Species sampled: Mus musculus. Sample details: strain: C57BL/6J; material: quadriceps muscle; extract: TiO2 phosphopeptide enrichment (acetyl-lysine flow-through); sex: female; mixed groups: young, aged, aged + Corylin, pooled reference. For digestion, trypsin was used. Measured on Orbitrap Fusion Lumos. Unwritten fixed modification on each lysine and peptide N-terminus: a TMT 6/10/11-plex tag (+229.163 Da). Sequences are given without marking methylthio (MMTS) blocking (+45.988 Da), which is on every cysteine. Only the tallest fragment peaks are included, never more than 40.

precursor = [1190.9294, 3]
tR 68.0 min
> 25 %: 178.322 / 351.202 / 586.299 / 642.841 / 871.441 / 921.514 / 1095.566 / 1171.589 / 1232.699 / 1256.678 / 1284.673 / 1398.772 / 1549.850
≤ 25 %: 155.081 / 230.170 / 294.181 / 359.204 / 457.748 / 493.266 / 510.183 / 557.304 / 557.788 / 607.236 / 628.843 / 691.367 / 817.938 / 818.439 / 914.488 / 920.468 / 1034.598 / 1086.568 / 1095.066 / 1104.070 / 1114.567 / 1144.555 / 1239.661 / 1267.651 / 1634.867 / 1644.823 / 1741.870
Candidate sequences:
* RGSGTPEAEGLPPVGPPPCPS(ph)PTLPGPLPTPSR 0.98
Modified residues: phosphorylation on S21 | Molecular formula: C151[13C]4H250N40[15N]O49PS2 | Theoretical neutral mass: 3569.7615 Da | Precursor mass error: +1.4 ppm | Bond coverage: 12 of 32 | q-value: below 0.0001 | Protein's organism: Mus musculus
Ions assigned: 155.081 internal-GP, 230.170 intact tag, 294.181 internal-PPV, 351.202 internal-PPVG, 359.204 y3, 457.748 b7^2, 493.266 b8^2, 557.304 y5, 557.788 b9^2, 586.299 b10^2, 642.841 b11^2, 691.367 b12^2, 817.938 b15^2, 818.439 b15^2 M+1, 871.441 y17-H3PO4^2, 914.488 b7, 921.514 y9, 1034.598 y10, 1086.568 a9, 1095.066 y22-H3PO4^2, 1095.566 y22-H3PO4^2 M+1, 1114.567 b9, 1171.589 b10, 1232.699 y12, 1256.678 a11, 1267.651 b11-NH3, 1284.673 b11, 1398.772 y14-H3PO4, 1634.867 b15, 1644.823 y16-H3PO4, 1741.870 y17-H3PO4